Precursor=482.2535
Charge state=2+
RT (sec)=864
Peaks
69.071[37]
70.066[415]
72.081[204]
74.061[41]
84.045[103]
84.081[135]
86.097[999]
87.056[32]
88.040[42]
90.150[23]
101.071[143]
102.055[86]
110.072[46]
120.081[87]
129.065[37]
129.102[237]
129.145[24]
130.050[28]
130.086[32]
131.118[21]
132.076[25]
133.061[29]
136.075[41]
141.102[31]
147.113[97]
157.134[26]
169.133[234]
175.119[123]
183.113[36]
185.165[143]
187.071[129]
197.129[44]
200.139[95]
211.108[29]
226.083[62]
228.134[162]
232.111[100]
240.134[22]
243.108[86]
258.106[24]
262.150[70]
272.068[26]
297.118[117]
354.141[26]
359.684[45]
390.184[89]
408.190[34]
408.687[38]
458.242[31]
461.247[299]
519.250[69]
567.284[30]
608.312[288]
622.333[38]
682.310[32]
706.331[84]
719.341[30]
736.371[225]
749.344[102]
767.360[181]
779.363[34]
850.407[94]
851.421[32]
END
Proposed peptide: INQFAQSR
Conf.: 99%
Formula: C41H66N14O13 | Error: -1.0 ppm | Matched intensity: 46% | Cleavages seen: 6 of 7 | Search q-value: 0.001 | From protein: Putative ATP-dependent RNA helicase DHX57 (NEZAVI_LOCUS1980, A0A9P0E992) | Protein positions: 86-93 | Organism: Nezara viridula | Order taken from the database: A5-Q6
Interpreted peaks:
  84.05 imm Q-NH3
  86.10 imm L/I
  87.06 imm N
  101.07 imm Q
  120.08 imm F
  175.12 y1
  200.14 a2
  211.11 b2-NH3
  228.13 b2
  243.11 internal NQ
  262.15 y2
  359.68 y6-H2O 2+
  461.25 y4
  608.31 y5
  719.34 y6-NH3
  736.37 y6
  850.41 y7

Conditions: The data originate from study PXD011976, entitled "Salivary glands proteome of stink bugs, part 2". Derived from Nezara viridula. Conditions of this sample: material: salivary glands; sex and stage: mature female; extract: soluble protein extract, trypsin digest. Digestion enzyme: trypsin. Tandem mass spectra were obtained on Q Exactive Plus.